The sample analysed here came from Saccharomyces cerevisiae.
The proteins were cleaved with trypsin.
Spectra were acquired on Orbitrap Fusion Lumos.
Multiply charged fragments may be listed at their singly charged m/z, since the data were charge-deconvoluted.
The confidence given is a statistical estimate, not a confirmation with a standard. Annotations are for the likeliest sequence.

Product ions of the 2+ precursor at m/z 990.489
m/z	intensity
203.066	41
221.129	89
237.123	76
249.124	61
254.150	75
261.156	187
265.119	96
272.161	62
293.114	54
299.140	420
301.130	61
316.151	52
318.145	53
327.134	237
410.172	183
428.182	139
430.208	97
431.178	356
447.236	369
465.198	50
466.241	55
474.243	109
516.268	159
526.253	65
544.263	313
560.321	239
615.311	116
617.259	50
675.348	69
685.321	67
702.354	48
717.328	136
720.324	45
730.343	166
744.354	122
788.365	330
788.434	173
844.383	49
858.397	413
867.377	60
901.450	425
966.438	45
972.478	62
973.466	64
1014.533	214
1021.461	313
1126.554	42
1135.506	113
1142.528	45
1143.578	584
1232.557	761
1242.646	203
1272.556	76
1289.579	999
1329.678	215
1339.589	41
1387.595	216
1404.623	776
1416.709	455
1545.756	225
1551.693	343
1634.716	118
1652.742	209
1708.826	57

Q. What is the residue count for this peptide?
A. Number of residues: 18.

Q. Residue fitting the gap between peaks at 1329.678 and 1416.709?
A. That is a gap of 87.031, so it matches serine (S) (residue mass 87.032).

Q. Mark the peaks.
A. 474.243 [y4] | 717.328 [y6] | 788.365 [y7] | 901.450 [y8] | 1014.533 [y9] | 1143.578 [y10] | 1242.646 [y11] | 1329.678 [y12] | 1416.709 [y13] | 1545.756 [y14] | 1708.826 [y15] | 272.161 [b3] | 966.438 [b9] | 1126.554 [y10-NH3] | 254.150 [b3-H2O] | 720.324 [b7-H2O] | 316.151 [int(SVE)] | 465.198 [int(ATYE)]

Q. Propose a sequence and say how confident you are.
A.
1. VATYESSVEIIANEQGNR [99%]